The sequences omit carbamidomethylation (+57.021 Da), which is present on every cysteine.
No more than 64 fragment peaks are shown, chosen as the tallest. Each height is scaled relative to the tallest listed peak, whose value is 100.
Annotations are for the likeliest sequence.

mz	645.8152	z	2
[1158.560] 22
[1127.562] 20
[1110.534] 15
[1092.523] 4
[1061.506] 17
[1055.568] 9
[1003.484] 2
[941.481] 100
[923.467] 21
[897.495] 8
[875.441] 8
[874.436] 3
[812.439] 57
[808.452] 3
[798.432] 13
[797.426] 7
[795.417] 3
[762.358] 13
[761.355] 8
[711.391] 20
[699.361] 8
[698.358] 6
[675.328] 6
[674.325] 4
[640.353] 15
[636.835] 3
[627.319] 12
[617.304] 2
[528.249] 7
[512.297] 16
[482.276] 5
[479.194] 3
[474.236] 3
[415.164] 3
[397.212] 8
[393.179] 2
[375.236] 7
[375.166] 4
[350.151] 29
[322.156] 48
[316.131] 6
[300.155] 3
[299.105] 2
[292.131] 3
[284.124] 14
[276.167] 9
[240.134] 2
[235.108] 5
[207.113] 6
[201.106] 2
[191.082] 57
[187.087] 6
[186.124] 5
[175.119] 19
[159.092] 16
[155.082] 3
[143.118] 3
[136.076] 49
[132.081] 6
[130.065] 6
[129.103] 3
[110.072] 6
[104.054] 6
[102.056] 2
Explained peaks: [(175.119, "y1"), (276.167, "y2"), (375.236, "y3"), (512.297, "y4"), (640.353, "y5"), (711.391, "y6"), (812.439, "y7"), (941.481, "y8"), (1127.562, "y9"), (350.151, "b2"), (479.194, "b3"), (795.417, "y7-NH3"), (923.467, "y8-H2O"), (1110.534, "y9-NH3"), (322.156, "a2"), (316.131, "internal-WE"), (102.056, "imm. E"), (110.072, "imm. H"), (136.076, "imm. Y"), (159.092, "imm. W")]
Top candidate: YWETAQHVTR
P(correct): 99%
Competing matches: -
Molecular formula: C58H83N17O17 | Monoisotopic mass: 1289.6153 Da | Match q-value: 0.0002 | Protein match: Styrene monooxygenase StyA (styA1, A0ABY3YZ84) | Residues: 349-358 | Organism: Streptomyces rimosus | Order taken from the database: none

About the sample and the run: The biological source of the sample is Streptomyces rimosus subsp. rimosus. Sample conditions: material: cells. Enzyme: trypsin. These spectra were measured on Q Exactive HF. Note that fragments of known charge are reported as if singly charged.